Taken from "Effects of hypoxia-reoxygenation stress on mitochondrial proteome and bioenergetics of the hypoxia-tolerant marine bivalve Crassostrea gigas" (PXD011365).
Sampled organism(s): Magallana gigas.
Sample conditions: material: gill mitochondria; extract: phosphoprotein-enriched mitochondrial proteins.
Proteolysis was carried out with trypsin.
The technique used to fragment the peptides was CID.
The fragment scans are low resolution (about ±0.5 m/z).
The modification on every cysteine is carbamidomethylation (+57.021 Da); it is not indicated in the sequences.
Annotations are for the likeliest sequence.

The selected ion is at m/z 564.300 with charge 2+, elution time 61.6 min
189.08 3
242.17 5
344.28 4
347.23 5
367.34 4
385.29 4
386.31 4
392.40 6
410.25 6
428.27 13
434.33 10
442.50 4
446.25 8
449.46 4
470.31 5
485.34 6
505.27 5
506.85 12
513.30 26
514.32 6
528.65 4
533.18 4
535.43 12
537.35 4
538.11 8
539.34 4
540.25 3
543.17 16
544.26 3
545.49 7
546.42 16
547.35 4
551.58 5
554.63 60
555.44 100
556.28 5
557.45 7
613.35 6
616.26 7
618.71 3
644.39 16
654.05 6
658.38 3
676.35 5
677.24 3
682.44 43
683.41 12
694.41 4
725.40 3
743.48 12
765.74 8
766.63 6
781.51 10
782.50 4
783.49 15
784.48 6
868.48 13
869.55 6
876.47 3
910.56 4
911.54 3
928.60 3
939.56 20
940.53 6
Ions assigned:
- 189.08: b2
- 242.17: b3-18
- 428.27: b5-18
- 434.33: y4
- 446.25: b5
- 470.31: y9^2+
- 535.43: y5
- 555.44: prec-18^2+
- 676.35: b7-18
- 682.44: y6
- 683.41: y6 13C
- 694.41: b7
- 781.51: y7
- 782.50: y7 13C
- 868.48: y8
- 869.55: y8 13C
- 876.47: b9-18
- 939.56: y9
- 940.53: y9 13C
Top candidate: STASVFTSISK, 0.99
Modifications: none; Elemental formula: C49H82N12O18; Share of listed intensity explained: 44%; Cleavages seen: 6 of 10; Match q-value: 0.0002